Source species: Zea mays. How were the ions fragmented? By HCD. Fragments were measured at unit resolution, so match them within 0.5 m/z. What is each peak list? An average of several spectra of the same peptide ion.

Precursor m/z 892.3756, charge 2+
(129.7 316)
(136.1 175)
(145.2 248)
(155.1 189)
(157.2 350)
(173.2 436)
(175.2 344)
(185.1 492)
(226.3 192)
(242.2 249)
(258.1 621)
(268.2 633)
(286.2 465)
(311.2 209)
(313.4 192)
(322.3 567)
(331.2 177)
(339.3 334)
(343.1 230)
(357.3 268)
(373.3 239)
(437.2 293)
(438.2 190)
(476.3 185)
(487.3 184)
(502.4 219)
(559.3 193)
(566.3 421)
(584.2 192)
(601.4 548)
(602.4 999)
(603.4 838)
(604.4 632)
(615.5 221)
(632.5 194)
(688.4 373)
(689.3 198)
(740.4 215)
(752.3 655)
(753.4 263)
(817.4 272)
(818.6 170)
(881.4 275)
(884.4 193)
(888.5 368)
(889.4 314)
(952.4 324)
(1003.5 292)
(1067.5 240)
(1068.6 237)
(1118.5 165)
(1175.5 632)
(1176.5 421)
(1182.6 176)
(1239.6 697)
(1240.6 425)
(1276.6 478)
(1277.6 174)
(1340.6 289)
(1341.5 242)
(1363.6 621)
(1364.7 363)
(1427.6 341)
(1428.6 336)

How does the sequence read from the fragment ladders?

Precursor m/z 892.3756, charge 2+, neutral mass 1782.737 Da.

The y series goes from the C-terminus, and its starting value is water plus a proton (19.018):
y1 175.2: +156.2 = R
y2 322.3: +147.1 = maybe F, or M(+15.99)
y3 437.2: +114.9 = D
y4 566.3: +129.1 = E
y5 752.3: +186.0 = W
y6 881.4: +129.1 = E
y7 952.4: +71.0 = A
y8 1067.5: +115.1 = D
y9 1182.6: +115.1 = D
y10 1239.6: +57.0 = G
y11 1340.6: +101.0 = T
y12 1427.6: +87.0 = S
From the final y ion to the whole peptide (MH+): 356.1 = unidentified residues

The b series is read from the N-terminus and starts from a proton (1.007):
b2 185.1: +184.1 = possibly A + L/I, or P + S
b3 286.2: +101.1 = T
b4 357.3: +71.1 = A
b? 602.4: +245.1 = possibly M + N

These steps get as far as <gap 184.1>TASTGDDAEWED<gap 147.1>R, leaving the gaps open.

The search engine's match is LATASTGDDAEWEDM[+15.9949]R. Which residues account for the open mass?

184.1 Da is LA, whose residues add up to 184.121.
147.1 Da is M[+15.9949], whose residues add up to 147.035.
Peptide mass: 1782.737 Da (calculated).

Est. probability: 99%
Annotated peaks: 157.2 -> a2; 175.2 -> y1; 185.1 -> b2; 258.1 -> a3; 268.2 -> b3-18; 286.2 -> b3; 322.3 -> y2; 339.3 -> b4-18; 357.3 -> b4; 437.2 -> y3; 566.3 -> y4; 602.4 -> b7; 752.3 -> y5; 753.4 -> y5 isotope; 881.4 -> y6; 952.4 -> y7; 1067.5 -> y8; 1182.6 -> y9; 1239.6 -> y10; 1240.6 -> y10 isotope; 1340.6 -> y11; 1341.5 -> y11 isotope; 1427.6 -> y12; 1428.6 -> y12 isotope